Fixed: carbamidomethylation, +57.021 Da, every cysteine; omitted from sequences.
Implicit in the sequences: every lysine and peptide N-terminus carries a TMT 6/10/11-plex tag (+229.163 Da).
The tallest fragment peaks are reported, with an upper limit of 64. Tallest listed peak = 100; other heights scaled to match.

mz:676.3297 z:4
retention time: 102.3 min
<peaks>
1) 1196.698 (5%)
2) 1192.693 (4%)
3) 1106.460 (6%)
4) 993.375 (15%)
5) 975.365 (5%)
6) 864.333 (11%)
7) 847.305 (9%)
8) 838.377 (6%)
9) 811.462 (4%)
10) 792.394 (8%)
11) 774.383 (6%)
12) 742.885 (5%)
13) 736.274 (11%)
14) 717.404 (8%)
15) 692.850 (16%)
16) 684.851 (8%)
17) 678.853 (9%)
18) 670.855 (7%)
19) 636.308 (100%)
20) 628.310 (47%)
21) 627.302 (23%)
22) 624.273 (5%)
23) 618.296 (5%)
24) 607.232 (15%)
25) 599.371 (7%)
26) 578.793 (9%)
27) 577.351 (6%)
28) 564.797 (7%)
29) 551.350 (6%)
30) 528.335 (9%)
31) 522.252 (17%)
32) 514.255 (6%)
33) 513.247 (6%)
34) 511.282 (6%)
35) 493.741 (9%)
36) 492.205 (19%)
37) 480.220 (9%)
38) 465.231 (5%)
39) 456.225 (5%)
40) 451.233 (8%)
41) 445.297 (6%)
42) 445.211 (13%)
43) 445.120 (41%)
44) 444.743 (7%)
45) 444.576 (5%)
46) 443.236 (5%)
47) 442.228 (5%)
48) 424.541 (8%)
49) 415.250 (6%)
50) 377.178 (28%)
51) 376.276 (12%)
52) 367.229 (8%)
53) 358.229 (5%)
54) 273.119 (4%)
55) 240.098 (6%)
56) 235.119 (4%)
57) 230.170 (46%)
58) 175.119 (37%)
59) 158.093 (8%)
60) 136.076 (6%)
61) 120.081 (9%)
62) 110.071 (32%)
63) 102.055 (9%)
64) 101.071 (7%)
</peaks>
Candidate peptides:
1. HQH[Oxidation]GSHGGLDIVIIEQEDDSDR	unlikely
2. H[Oxidation]QHGSHGGLDIVIIEQEDDSDR	unlikely
The peaks do not settle the modification site.
Neutral mass: 2701.290 Da
Marked peaks (best match): {"immonium Q": 101.071, "immonium E": 102.055, "immonium H": 110.071, "y1-NH3": 158.093, "y1": 175.119, "intact tag": 230.170, "y2-NH3": 273.119, "b1": 367.229, "y3": 377.178, "b10 3+": 424.541, "b6-H2O 2+": 456.225, "b6 2+": 465.231, "y4": 492.205, "b7 2+": 493.741, "b8-H2O 2+": 513.247, "b8 2+": 522.252, "b9 2+": 578.793, "y5": 607.232, "b10-H2O 2+": 627.302, "b10 2+": 636.308, "b11 2+": 692.850, "y6": 736.274, "b5-H2O": 774.383, "b5": 792.394, "y7-NH3": 847.305, "y7": 864.333, "y8-H2O": 975.365, "y8": 993.375, "y9": 1106.460}

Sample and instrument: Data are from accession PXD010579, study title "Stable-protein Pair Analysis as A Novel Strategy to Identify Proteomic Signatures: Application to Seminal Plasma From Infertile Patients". Source species: Homo sapiens. Cell-free seminal plasma; reduction with TCEP, alkylation with IAA, acetone precipitation, trypsin digestion; TMT 10-plex labelling, C18 clean-up; nano-LC C18 320 min gradient on LTQ-Orbitrap Velos, positive mode, top-50 HCD MS2. Experimental condition: material: seminal plasma. Digest: trypsin. The instrument in this experiment was LTQ Orbitrap Velos; ions were fragmented by HCD.